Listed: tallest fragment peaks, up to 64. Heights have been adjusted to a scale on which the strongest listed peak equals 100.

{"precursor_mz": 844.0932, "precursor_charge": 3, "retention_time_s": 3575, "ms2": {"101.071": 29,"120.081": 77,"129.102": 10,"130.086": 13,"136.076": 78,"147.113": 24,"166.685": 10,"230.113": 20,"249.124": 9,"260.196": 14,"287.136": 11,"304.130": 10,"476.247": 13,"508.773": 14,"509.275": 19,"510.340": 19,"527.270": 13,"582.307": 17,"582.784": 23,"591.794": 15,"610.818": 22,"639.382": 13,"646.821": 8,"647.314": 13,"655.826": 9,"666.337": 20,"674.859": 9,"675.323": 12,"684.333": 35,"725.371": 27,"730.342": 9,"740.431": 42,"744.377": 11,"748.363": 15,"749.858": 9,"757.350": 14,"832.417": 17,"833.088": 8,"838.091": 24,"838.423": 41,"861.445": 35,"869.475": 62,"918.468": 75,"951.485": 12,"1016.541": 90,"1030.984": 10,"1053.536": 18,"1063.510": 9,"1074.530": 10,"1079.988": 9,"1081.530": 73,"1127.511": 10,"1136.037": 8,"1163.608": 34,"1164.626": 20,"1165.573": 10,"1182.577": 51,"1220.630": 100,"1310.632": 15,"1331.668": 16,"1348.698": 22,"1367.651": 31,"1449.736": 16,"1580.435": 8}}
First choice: EFDRVTLGYTQGFFETEHLLK
Confidence: 0.99
Modifications: none | Calculated monoisotopic mass: 2529.2540 Da | From protein: UDP-glucuronosyltransferase 1A4 (UGT1A4, P22310) | Residues whose order the peaks leave open: E1-V5, H18-L19
Fragment assignments: y10 at 1220.630; y8 at 1016.541; Imm-Y at 136.076; Imm-F at 120.081; b8 at 918.468; b9 at 1081.530; y7 at 869.475; b10 at 1182.577; y6 at 740.431; precursor-NH3+++ at 838.423; b7 at 861.445; b12++ at 684.333; y9 at 1163.608; b12 at 1367.651; Imm-Q at 101.071; y12++ at 725.371; precursor-H2O+++ at 838.091; y1 at 147.113; b10-H2O++ at 582.784; y10++ at 610.818; y11 at 1348.698; internal-TQ at 230.113; y11-NH3++ at 666.337; y4 at 510.340; a9 at 1053.536; y9++ at 582.307; y12 at 1449.736; y11-NH3 at 1331.668; b10++ at 591.794; b11 at 1310.632; b6 at 748.363; y8++ at 508.773; y2 at 260.196; b5 at 647.314; y5 at 639.382; y1-NH3 at 130.086; b12-H2O++ at 675.323; internal-TQG at 287.136; y1-H2O at 129.102; b11++ at 655.826; a2 at 249.124; b9-H2O at 1063.510; b19++ at 1136.037; b11-H2O++ at 646.821

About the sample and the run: The sample comes from Homo sapiens. The proteins were cleaved with trypsin. These are HCD spectra.